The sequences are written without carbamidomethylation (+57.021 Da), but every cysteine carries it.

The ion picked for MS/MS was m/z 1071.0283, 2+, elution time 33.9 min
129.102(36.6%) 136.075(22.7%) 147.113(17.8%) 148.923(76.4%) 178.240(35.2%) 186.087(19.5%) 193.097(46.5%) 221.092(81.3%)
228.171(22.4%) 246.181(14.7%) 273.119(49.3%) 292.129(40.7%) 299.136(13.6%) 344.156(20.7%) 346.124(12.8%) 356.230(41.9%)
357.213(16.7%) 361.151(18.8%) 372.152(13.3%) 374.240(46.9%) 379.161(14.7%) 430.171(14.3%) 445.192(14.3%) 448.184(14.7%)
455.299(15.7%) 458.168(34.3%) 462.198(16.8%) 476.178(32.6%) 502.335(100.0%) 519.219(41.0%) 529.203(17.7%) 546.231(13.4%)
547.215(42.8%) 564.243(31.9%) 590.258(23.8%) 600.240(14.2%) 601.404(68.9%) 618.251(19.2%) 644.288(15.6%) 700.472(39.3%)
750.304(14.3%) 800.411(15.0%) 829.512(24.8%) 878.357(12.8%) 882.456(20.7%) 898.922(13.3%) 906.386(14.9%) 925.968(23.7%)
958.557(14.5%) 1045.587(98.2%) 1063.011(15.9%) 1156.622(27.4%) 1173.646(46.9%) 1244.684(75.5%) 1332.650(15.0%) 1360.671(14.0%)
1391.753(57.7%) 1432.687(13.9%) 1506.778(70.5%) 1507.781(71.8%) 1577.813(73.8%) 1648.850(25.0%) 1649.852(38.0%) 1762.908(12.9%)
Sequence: GYASNAADFAQSEEVVKQVK (almost certain)
Modified residues: none
Elemental formula: C93H145N25O33
Share of listed intensity explained: 77%
Bond coverage: 18 of 19
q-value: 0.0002
Protein: 3-oxoacyl-[acyl-carrier-protein] reductase (fabG, A0A2M8M3H7)
Protein's organism: Prevotella intermedia
Measured neutral mass: 2140.042 Da
Residues the ladder does not order: G1-Y2
Labelled peaks: y_4 at 502.335, y_9 at 1045.587, b_2 at 221.092, y_11 at 1244.684, y_14 at 1577.813, y_13 13C at 1507.781, y_13 at 1506.778, y_5 at 601.404, y_12 at 1391.753, int(ASN) at 273.119, y_10 at 1173.646, y_3 at 374.240, a_2 at 193.097, b_6-NH3 at 547.215, y_3-H2O at 356.230, b_3 at 292.129, y_6 at 700.472, y_15 13C at 1649.852, y_1-H2O at 129.102, b_5-NH3 at 476.178, b_6 at 564.243, y_10-NH3 at 1156.622, y_15 at 1648.850, y_7 at 829.512, Imm-Y at 136.075, y_2-H2O at 228.171, int(ASNA) at 344.156, int(NA) at 186.087, b_7-NH3 at 618.251, b_4-H2O at 361.151, y_1 at 147.113, int(DFAQ) at 462.198, y_3-NH3 at 357.213, int(VVKQ) at 455.299, b_4 at 379.161, y_2 at 246.181, y_8 at 958.557, b_8 at 750.304, int(SEEV) at 445.192, b_6-H2O at 546.231, int(NAAD) at 372.152, y_16 at 1762.908, int(SEE) at 346.124

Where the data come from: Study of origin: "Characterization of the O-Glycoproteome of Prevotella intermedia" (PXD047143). Organism: Prevotella intermedia ATCC 25611 = DSM 20706. The sample: strain: ATCC 25611. The protease here was trypsin. Spectra were acquired by HCD fragmentation; the instrument was Orbitrap Fusion Lumos.